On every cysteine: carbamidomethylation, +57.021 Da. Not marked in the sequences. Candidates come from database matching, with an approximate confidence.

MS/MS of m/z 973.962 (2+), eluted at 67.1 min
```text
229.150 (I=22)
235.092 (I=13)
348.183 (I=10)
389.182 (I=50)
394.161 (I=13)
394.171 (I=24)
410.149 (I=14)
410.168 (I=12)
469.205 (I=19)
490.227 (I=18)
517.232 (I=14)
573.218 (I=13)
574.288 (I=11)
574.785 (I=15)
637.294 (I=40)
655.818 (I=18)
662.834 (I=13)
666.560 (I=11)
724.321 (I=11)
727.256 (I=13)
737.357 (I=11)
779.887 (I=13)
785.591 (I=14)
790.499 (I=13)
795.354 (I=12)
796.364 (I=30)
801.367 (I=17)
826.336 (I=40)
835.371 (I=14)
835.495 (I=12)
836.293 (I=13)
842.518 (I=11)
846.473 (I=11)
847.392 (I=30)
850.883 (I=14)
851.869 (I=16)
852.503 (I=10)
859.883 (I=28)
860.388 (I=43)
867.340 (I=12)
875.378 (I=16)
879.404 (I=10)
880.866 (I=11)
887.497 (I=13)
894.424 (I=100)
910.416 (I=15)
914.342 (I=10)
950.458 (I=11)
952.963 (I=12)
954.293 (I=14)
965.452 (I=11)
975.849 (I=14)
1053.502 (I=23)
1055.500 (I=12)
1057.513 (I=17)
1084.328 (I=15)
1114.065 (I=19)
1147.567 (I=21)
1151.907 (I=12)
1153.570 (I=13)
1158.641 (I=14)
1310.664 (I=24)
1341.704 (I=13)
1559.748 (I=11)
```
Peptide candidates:
#1 EEGSAHLAVPGVYFTCPL [0.90]
Modifications: only the fixed ones | Monoisotopic mass: 1945.9244 Da | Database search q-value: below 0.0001 | Precursor neutral mass: 1945.909 Da | Specificity: one end was not made by the enzyme | Order not fixed by the main ion series: E1-L7, P10-V12, P17-L18
Fragment matches: b9 894.424; y3 389.182; b16++ 13C 860.388; y5 637.294; b16++ 859.883; y9 1053.502; y2 229.150; b12 1147.567; b13++ 655.818; y4 490.227; b12++ 13C 574.785; b16-H2O++ 850.883; b15++ 779.887; b8 795.354; b7 724.321; b12++ 574.288; precursor-NH3++ 965.452

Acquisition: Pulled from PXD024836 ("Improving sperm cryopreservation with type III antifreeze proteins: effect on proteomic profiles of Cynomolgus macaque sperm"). The sample: organism: Macaca fascicularis; material: sperm. The proteins underwent trypsin digestion. The experiment used timsTOF Pro as its mass spectrometer.